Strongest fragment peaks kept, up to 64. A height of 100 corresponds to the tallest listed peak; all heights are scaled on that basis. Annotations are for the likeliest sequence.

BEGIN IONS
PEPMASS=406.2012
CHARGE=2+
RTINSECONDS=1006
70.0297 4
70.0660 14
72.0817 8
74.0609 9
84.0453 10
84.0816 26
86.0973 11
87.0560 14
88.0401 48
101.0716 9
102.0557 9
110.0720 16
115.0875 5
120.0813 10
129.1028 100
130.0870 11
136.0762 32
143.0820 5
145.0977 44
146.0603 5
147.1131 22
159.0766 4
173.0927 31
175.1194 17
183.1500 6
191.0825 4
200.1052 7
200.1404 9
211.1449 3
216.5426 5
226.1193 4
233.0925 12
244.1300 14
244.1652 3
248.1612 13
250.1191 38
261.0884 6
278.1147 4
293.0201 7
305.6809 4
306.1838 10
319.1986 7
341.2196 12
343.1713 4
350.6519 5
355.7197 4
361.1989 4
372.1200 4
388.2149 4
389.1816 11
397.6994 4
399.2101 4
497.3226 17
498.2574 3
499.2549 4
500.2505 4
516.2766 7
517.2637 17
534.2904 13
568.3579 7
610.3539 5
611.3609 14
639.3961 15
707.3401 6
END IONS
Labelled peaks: 147.1131 -> y_1 | 248.1612 -> y_2 | 319.1986 -> y_3 | 534.2904 -> y_5 | 278.1147 -> b_2 | 129.1028 -> y_1-H2O | 130.0870 -> y_1-NH3 | 516.2766 -> y_5-H2O | 517.2637 -> y_5-NH3 | 261.0884 -> b_2-NH3 | 87.0560 -> a_1 | 250.1191 -> a_2 | 74.0609 -> imm. T | 84.0453 -> imm. Q-NH3 | 84.0816 -> imm. K-NH3 | 101.0716 -> imm. Q | 136.0762 -> imm. Y
Peptide matches:
1. NYQSATK [98%]
PTMs: none
Chemical formula: C34H54N10O13
Theoretical neutral mass: 810.3872 Da
Precursor error: +0.8 ppm
Explained intensity: 43%
Cleavages seen: 4 of 6
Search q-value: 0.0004
Protein's organism: Ectocarpus siliculosus
Likely interfering peptide: TAAAPRPK (2+), giving 173.0927 -> b_2 | 244.1300 -> b_3 | 244.1652 -> y_2 | 497.3226 -> y_4 | 568.3579 -> y_5 | 639.3961 -> y_6

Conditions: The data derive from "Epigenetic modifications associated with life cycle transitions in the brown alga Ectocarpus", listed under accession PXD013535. Organism of origin: Ectocarpus siliculosus. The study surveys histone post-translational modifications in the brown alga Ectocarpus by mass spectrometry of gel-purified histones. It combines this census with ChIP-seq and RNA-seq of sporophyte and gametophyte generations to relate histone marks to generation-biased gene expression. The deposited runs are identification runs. Protein cleavage by trypsin. Instrument = Q Exactive HF-X; fragmentation = HCD.